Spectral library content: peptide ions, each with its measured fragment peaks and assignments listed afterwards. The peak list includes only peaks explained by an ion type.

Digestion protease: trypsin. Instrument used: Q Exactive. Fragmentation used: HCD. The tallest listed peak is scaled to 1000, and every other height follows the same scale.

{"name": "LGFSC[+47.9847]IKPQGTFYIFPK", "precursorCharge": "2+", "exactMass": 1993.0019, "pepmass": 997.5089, "peaks": {"143.118": [90, "a2"], "147.113": [259, "y1"], "171.113": [94, "b2"], "226.155": [213, "y2-H2O"], "244.165": [1000, "y2"], "283.141": [84, "int PQG"], "292.129": [80, "int GFS"], "318.181": [89, "b3"], "384.188": [111, "int PQGT"], "387.204": [125, "b4-H2O"], "391.233": [481, "y3"], "405.213": [148, "b4"], "504.318": [74, "y4"], "531.257": [64, "b10-H2O^2"], "538.196": [104, "b5-H2O"], "556.207": [304, "b5"], "599.319": [110, "y10^2"], "641.297": [84, "a6"], "663.365": [231, "y11^2"], "663.867": [310, "y11^2 isotope"], "667.381": [100, "y5"], "669.289": [73, "b6"], "694.318": [168, "int PQGTFY"], "1082.567": [238, "y9-H2O"], "1197.631": [631, "y10"], "1198.634": [644, "y10 isotope"], "1325.724": [270, "y11"], "1326.728": [300, "y11 isotope"]}}
How sure: fairly high